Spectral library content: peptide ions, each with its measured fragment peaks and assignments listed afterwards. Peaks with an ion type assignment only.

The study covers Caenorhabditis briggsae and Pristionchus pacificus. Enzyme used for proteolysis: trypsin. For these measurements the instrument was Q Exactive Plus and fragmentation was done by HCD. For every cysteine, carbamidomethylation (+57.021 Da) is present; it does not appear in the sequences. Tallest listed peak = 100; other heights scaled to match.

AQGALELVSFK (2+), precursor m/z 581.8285
- [84.045,11] = imm E-18
- [86.097,51] = imm L/I
- [101.071,13] = imm Q
- [120.081,11] = imm F
- [129.102,5] = y1-18
- [130.086,5] = y1-17
- [147.113,13] = y1
- [172.108,9] = a2
- [183.077,51] = b2-17
- [200.103,79] = b2
- [240.097,6] = b3-17
- [242.150,6] = int GAL
- [257.124,23] = b3
- [300.166,6] = a4
- [328.162,7] = b4
- [381.214,25] = y3
- [480.283,10] = y4
- [537.303,15] = y10-18^2
- [593.366,13] = y5
- [722.408,19] = y6
- [835.492,24] = y7
- [906.531,10] = y8
- [963.551,100] = y9
- [1074.585,11] = y10-17
How sure: very high

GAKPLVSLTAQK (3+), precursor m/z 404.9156
- [84.081,26] = imm K-17
- [86.097,100] = imm L/I
- [101.071,21] = a2
- [129.066,8] = b2
- [129.102,40] = y1-18
- [147.113,16] = y1
- [173.093,8] = int TA
- [173.129,33] = int SL-28
- [183.149,7] = int PL-28
- [197.129,7] = int LT-18
- [201.123,12] = int SL
- [211.145,11] = int PL
- [215.139,7] = int LT
- [257.161,14] = b3
- [258.145,18] = y2-17
- [275.171,16] = y2
- [310.210,8] = int PLV
- [315.185,11] = y6-18^2
- [339.239,13] = int KPL
- [346.209,23] = y3
- [447.256,69] = y4
- [449.287,6] = b5-18
- [467.298,79] = b5
- [560.341,19] = y5
- [566.366,23] = b6
- [629.359,10] = y6-18
- [635.389,15] = b7-18
- [647.373,59] = y6
- [653.397,19] = b7
How sure: very high

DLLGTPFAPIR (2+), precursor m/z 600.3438
- [86.097,65] = imm L/I
- [120.081,9] = imm F
- [159.076,4] = int GT
- [171.113,5] = int LG
- [175.119,7] = y1
- [201.124,59] = a2
- [229.118,66] = b2
- [254.150,4] = int LGT-18
- [272.160,5] = int LGT
- [288.204,5] = y2
- [342.204,11] = b3
- [350.711,19] = y6^2
- [385.255,10] = y3
- [392.230,16] = y7-18^2
- [399.225,8] = b4
- [401.235,7] = y7^2
- [420.741,12] = y8-18^2
- [456.292,4] = y4
- [472.280,5] = a5
- [477.283,12] = y9-18^2
- [482.260,6] = b5-18
- [500.274,6] = b5
- [591.336,9] = parent-18^2
- [603.361,6] = y5
- [700.415,100] = y6
- [801.464,11] = y7
- [840.474,11] = y8-18
- [858.484,51] = y8
- [953.564,4] = y9-18
- [971.569,16] = y9
How sure: very high

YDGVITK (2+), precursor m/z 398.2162
- [72.082,9] = imm V
- [74.061,3] = imm T
- [84.082,8] = imm K-17
- [86.097,40] = imm L/I
- [129.103,11] = y1-18
- [130.086,5] = y1-17
- [136.076,100] = imm Y
- [147.113,9] = y1
- [230.150,3] = y2-18
- [248.161,15] = y2
- [251.103,11] = a2
- [272.124,6] = int DGV
- [279.098,8] = b2
- [336.120,2] = b3
- [361.244,6] = y3
- [517.335,20] = y5
- [614.349,3] = y6-18
- [632.362,23] = y6
How sure: very high

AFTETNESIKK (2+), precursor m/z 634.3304
- [102.055,18] = imm E
- [120.081,41] = imm F
- [129.102,20] = y1-18
- [130.086,11] = y1-17
- [147.113,26] = y1
- [191.118,100] = a2
- [203.104,8] = int TE-28
- [219.113,56] = b2
- [231.096,10] = int TE
- [275.208,14] = y2
- [320.160,16] = b3
- [516.275,19] = y9-18^2
- [525.277,61] = y9^2
- [589.805,8] = y10-18^2
- [598.814,21] = y10^2
- [625.325,45] = parent-18^2
- [718.408,11] = y6
- [819.456,28] = y7
- [948.500,28] = y8
- [1049.547,63] = y9
How sure: very high